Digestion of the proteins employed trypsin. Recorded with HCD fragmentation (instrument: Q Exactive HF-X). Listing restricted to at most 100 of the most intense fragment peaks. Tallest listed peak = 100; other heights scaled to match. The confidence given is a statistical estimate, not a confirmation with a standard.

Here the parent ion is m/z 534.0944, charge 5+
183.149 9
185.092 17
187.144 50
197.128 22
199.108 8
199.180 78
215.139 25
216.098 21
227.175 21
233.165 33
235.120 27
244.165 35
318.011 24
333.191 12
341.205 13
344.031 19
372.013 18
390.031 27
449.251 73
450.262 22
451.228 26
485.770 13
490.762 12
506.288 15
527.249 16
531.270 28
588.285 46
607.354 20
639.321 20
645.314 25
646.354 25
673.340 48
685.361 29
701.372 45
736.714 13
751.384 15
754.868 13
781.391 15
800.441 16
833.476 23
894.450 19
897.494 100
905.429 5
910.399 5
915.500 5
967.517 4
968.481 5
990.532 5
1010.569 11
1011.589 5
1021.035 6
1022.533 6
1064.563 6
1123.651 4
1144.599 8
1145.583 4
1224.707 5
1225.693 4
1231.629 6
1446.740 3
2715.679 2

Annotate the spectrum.
199.18: a2+; 227.18: b2+; 449.25: y7++; 451.23: y3+; 588.29: y4+; 701.37: y5+; 800.44: y6+; 897.49: y7+; 1010.57: y8+; 1021.04: y17++; 1064.56: y18++; 1123.65: y9+; 1224.71: y10+

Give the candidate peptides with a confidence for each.
LLPSQSPDQHPNKTLLPVLHFER
Conf.: near certain, 99%